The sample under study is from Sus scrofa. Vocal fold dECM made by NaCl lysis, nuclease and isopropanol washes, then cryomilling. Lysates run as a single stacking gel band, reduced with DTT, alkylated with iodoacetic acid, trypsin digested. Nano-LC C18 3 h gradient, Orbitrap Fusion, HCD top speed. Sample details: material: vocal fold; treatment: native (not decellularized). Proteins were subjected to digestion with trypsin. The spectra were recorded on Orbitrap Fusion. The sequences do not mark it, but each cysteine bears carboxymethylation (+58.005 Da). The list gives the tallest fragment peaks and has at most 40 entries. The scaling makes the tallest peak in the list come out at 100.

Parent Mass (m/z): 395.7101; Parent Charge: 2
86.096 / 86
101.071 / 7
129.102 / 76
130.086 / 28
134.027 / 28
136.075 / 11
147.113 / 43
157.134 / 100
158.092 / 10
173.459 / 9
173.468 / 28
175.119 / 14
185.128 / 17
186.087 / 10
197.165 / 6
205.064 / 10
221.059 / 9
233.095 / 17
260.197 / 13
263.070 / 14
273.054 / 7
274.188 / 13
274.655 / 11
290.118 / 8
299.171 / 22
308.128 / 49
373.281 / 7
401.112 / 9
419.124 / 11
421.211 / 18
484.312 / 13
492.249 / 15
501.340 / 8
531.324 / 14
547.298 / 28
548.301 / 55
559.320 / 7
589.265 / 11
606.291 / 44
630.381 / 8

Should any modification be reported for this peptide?
None to report.

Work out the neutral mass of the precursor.
Neutral mass: 789.406 Da; formula: (m/z − 1.00728) × 2.

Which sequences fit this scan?
ALNALCK, secure, 99%

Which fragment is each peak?
86.096  immonium L/I
129.102  y1-H2O
130.086  y1-NH3
147.113  y1
157.134  a2
158.092  int. NA-CO
185.128  b2
186.087  int. NA
290.118  y2-H2O
299.171  b3
308.128  y2
421.211  y3
492.249  y4
589.265  y5-NH3
606.291  y5